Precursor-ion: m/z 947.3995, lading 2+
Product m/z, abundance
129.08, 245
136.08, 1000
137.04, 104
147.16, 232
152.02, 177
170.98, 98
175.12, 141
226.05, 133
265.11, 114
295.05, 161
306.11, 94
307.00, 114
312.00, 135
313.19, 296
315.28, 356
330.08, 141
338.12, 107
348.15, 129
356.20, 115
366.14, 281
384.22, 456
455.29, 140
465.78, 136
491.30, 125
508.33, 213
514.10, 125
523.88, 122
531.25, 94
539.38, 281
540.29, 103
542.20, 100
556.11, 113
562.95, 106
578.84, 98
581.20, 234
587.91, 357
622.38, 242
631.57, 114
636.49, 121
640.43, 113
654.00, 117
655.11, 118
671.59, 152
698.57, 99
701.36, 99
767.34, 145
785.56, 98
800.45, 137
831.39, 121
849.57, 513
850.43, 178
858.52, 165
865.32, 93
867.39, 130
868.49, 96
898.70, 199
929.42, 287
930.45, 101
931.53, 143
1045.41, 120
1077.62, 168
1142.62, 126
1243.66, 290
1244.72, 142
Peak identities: {"y(1)": 147.16, "b(2)": 315.28, "b(3)-H3PO4": 384.22, "b(4)": 539.38, "b(4) iso1": 540.29, "y(5)-H2O": 636.49, "y(7)-H3PO4": 800.45, "b(7)-H2O": 849.57, "b(7)": 867.39, "b(10)-H3PO4": 1142.62, "b(11)-H3PO4": 1243.66, "b(11)-H3PO4 iso1": 1244.72}
Best candidate: QWS(+79.97)GINTEM(+15.99)PTT(+79.97)KPK 0.55; QWS(+79.97)GINTEM(+15.99)PT(+79.97)TKPK 0.35
Too few site-determining ions to place the modification firmly.
From protein: Hydrocephalus-inducing protein (Hydin, Q80W93)

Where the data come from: The sample is from Mus musculus. Instrument for these spectra: Orbitrap Fusion Lumos. The fragment scans are low resolution (about ±0.5 m/z).